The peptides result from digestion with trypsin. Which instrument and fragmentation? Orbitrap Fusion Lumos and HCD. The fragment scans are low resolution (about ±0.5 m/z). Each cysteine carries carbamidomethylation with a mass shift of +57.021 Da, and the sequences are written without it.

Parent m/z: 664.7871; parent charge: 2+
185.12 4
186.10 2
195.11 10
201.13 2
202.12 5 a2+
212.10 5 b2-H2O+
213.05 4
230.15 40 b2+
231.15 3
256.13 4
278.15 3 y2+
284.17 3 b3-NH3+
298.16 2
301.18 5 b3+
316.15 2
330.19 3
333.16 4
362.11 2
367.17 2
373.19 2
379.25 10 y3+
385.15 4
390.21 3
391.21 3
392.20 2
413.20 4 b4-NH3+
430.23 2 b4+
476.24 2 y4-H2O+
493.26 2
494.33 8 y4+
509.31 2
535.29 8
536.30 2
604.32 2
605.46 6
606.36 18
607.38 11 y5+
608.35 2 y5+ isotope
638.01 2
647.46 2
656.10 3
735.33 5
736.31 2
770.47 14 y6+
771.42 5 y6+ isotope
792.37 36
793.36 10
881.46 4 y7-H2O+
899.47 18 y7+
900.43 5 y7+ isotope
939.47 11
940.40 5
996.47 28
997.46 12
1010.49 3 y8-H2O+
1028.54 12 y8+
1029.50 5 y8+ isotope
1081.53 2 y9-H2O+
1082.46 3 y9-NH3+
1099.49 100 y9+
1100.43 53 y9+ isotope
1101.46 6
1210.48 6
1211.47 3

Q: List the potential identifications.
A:
1) DNAEEYLDTMK 0.99

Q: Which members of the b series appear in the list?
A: b2, b3 and b4.